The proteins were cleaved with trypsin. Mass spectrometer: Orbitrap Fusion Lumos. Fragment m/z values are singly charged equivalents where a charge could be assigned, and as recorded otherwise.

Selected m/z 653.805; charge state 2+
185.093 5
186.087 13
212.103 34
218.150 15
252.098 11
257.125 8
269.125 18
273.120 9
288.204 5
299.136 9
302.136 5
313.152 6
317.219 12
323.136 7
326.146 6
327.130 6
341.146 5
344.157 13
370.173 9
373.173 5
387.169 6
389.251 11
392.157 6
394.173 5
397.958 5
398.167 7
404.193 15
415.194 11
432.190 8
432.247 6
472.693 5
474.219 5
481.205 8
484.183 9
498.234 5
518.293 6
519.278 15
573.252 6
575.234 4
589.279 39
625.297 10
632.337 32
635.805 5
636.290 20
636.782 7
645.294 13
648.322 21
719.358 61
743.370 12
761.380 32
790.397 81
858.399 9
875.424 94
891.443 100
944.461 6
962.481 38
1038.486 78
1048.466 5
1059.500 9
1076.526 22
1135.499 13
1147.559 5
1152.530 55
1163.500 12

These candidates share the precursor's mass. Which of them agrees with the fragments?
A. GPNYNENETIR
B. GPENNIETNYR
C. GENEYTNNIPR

Answer: A

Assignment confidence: firm, 99%
Peak identities: 875.424 -> y7, 1038.486 -> y8, 1152.530 -> y9, 632.337 -> y5, 761.380 -> y6, 269.125 -> b3, 404.193 -> a4, 645.294 -> p-NH3²⁺, 1135.499 -> y9-NH3, 743.370 -> y6-H2O, 389.251 -> y3, 252.098 -> b3-NH3, 625.297 -> y10²⁺, 858.399 -> y7-NH3, 432.190 -> b4, 518.293 -> y4, 392.157 -> internal NYN, 288.204 -> y2